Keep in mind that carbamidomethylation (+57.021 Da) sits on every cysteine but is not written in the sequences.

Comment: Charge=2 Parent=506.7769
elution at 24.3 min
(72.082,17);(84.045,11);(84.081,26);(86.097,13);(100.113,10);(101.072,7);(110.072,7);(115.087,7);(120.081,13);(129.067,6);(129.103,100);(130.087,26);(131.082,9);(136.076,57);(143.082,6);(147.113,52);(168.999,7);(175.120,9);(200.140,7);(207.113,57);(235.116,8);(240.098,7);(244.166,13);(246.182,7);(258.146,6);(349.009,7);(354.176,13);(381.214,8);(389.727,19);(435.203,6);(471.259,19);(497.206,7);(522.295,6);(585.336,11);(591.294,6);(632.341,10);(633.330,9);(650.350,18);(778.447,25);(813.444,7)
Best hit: AYKQEFVK
Estimated confidence: 99%
Also possible: nothing close
Modifications: none | Error: +0.3 ppm | Share of listed intensity explained: 73% | Cleavages seen: 6 of 7 | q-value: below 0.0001 | Protein match: Uncharacterized protein (Esi_0223_0035, D7FRY6) | Neutral mass: 1011.539 Da
Fragment annotation: 147.11: y1; 246.18: y2; 522.30: y4; 650.35: y5; 778.45: y6; 389.73: y6++; 471.26: y7++; 129.10: y1-H2O; 130.09: y1-NH3; 632.34: y5-H2O; 633.33: y5-NH3; 381.21: y6-NH3++; 207.11: a2; 72.08: imm(V); 84.05: imm(E-H2O); 84.08: imm(K-NH3); 101.07: imm(Q); 120.08: imm(F); 136.08: imm(Y)

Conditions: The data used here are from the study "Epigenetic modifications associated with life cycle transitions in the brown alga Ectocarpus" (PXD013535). Taxonomy: Ectocarpus siliculosus. Sample details: strain: Ec32; material: histones from isolated nuclei; extract: acid-extracted histones, SDS-PAGE gel band, protease digest. Digest: trypsin. Setup: Q Exactive HF-X, HCD.